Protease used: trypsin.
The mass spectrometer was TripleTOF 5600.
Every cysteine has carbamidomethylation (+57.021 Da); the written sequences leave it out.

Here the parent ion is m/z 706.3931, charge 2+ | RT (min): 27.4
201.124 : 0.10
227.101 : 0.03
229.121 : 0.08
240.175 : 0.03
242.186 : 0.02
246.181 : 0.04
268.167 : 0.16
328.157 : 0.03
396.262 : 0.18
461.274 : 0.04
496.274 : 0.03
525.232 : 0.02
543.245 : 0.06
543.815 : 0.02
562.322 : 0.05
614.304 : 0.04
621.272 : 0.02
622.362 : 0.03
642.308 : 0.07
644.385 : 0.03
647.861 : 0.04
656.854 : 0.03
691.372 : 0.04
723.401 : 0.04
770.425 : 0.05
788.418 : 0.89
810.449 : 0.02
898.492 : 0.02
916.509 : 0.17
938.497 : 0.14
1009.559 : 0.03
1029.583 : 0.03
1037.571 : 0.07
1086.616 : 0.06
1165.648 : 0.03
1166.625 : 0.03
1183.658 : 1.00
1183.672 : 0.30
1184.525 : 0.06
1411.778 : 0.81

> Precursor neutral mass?
Take the m/z, subtract 1.00728, multiply what remains by 2, and you get 1410.772 Da.

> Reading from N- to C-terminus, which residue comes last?
K (lysine).

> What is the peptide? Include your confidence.
1) VEPGLKPETSQVK | 0.99

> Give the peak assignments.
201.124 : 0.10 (a2)
227.101 : 0.03 (unassigned)
229.121 : 0.08 (b2)
240.175 : 0.03 (unassigned)
242.186 : 0.02 (int. LK)
246.181 : 0.04 (y2)
268.167 : 0.16 (int. PGL)
328.157 : 0.03 (unassigned)
396.262 : 0.18 (int. PGLK)
461.274 : 0.04 (y4)
496.274 : 0.03 (b5)
525.232 : 0.02 (unassigned)
543.245 : 0.06 (int. PETSQ)
543.815 : 0.02 (y10(2+))
562.322 : 0.05 (y5)
614.304 : 0.04 (unassigned)
621.272 : 0.02 (unassigned)
622.362 : 0.03 (int. PGLKPE)
642.308 : 0.07 (int. PETSQV)
644.385 : 0.03 (unassigned)
647.861 : 0.04 (y12-H2O(2+))
656.854 : 0.03 (y12(2+))
691.372 : 0.04 (y6)
723.401 : 0.04 (unassigned)
770.425 : 0.05 (unassigned)
788.418 : 0.89 (y7)
810.449 : 0.02 (unassigned)
898.492 : 0.02 (y8-H2O)
916.509 : 0.17 (y8)
938.497 : 0.14 (unassigned)
1009.559 : 0.03 (unassigned)
1029.583 : 0.03 (y9)
1037.571 : 0.07 (unassigned)
1086.616 : 0.06 (y10)
1165.648 : 0.03 (y11-H2O)
1166.625 : 0.03 (b11)
1183.658 : 1.00 (unassigned)
1183.672 : 0.30 (y11)
1184.525 : 0.06 (unassigned)
1411.778 : 0.81 (precursor)

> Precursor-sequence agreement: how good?
Theory gives m/z 706.3932; the error is then -0.1 ppm.

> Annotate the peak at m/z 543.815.
Assignment for m/z 543.815: y10(2+), i.e. the last 10 residues (GLKPETSQVK), charge 2+.

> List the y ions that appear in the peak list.
y2, y4, y5, y6, y7, y8, y9, y10, y11 and y12.

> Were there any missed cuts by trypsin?
None.